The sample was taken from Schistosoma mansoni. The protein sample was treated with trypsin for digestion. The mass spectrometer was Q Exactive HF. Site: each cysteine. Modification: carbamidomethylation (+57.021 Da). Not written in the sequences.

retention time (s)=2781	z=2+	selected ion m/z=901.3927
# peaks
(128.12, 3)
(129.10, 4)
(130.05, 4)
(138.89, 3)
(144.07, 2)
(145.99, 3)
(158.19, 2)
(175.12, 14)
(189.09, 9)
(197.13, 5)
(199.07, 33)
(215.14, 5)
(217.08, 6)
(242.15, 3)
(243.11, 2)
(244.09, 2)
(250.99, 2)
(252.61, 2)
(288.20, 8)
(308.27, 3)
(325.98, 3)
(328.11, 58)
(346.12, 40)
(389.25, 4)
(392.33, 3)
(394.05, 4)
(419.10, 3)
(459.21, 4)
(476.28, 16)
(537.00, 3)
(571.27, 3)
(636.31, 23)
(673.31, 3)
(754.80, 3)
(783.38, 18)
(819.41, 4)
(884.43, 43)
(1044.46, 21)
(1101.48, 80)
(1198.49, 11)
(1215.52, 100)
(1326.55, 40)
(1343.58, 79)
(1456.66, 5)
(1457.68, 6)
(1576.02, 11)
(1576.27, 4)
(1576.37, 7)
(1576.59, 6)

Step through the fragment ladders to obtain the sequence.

The precursor ion at m/z 901.3927 carries charge 2+, so its neutral mass is 1800.771 Da.

Here is the y series, read from the C-terminus and starting from water plus a proton (19.018):
y1 175.12: +156.10 = R
y2 288.20: +113.08 = L/I
y3 389.25: +101.05 = T
y4 476.28: +87.03 = S
y5 636.31: +160.03 = C(+57.02)
y6 783.38: +147.07 = F
y7 884.43: +101.05 = T
y8 1044.46: +160.03 = C(+57.02)
y9 1101.48: +57.02 = G
y10 1215.52: +114.04 = N
y11 1343.58: +128.06 = Q
y12 1456.66: +113.08 = L/I
Between the last y ion and the whole peptide (MH+): 345.12 = an unassigned stretch

Stepping through the b ions from the N-terminus, beginning from a proton (1.007):
b2 217.08: +216.07 = a gap consistent with D + T, or E + S
b3 346.12: +129.04 = E
b4 459.21: +113.09 = L/I

Sequence with mass gaps: <216.07>ELQNGCTFCSTLR. Mass does not tell L from I, so L stands for either.

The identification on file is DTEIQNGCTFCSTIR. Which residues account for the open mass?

Gap 216.07 -> DT (216.075)
Calculated mass 1800.777 Da; observed 1800.771 Da.

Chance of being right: 99%
Fragment assignments: 175.12 [y1+], 189.09 [a2+], 197.13 [internal TI-H2O], 199.07 [b2-H2O+], 215.14 [internal TI], 217.08 [b2+], 242.15 [internal IQ], 243.11 [internal QN], 288.20 [y2+], 328.11 [b3-H2O+], 346.12 [b3+], 389.25 [y3+], 459.21 [b4+], 476.28 [y4+], 636.31 [y5+], 783.38 [y6+], 884.43 [y7+], 1044.46 [y8+], 1101.48 [y9+], 1198.49 [y10-NH3+], 1215.52 [y10+], 1326.55 [y11-NH3+], 1343.58 [y11+], 1456.66 [y12+]